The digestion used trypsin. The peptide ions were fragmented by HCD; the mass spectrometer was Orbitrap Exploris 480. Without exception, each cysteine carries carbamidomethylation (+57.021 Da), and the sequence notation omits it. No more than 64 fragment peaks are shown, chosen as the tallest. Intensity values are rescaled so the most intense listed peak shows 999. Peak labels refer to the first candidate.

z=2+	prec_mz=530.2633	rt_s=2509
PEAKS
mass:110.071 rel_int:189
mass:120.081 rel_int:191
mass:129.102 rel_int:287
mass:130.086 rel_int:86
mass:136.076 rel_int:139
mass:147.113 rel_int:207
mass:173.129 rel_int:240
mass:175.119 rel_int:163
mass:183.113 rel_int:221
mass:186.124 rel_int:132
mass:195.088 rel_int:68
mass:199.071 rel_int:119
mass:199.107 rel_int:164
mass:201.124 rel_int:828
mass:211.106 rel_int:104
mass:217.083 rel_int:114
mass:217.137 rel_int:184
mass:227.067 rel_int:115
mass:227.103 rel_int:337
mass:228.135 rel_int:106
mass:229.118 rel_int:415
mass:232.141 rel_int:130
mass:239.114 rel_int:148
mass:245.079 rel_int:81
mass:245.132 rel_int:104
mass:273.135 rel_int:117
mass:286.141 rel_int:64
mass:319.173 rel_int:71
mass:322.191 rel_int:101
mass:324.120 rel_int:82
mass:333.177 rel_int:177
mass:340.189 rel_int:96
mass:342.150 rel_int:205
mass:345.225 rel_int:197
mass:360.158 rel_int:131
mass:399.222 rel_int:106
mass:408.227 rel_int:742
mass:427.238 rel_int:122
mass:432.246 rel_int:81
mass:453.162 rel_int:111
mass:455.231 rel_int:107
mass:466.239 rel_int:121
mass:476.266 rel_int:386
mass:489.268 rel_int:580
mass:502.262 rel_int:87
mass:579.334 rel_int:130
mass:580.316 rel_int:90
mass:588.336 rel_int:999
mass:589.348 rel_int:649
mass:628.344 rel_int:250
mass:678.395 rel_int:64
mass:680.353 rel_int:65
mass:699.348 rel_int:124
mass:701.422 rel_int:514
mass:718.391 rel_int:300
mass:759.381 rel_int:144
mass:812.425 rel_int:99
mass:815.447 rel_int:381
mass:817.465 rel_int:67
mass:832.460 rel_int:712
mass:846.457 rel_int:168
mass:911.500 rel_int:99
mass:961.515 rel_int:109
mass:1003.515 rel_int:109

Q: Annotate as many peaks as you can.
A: 175.119 y1 +R; 232.141 y2 +G; 345.225 y3 +L; 476.266 y4 +M; 589.348 y5 +L; 718.391 y6 +E; 815.447 y7 +P; 408.227 y7^2+; 245.079 b2 +ED; 399.222 y7-H2O^2+; 227.067 b2-H2O; 324.120 b3-H2O; 453.162 b4-H2O; 217.083 a2; 340.189 int. PEL

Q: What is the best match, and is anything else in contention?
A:
#1 EDPELMLGR, near certain
Further peaks fit a co-eluting peptide: EVMIVGVGEK [z=2] - 147.113 y1; 229.118 b2; 333.177 y3; 360.158 b3; 432.246 y4; 489.268 y5; 588.336 y6; 701.422 y7; 832.460 y8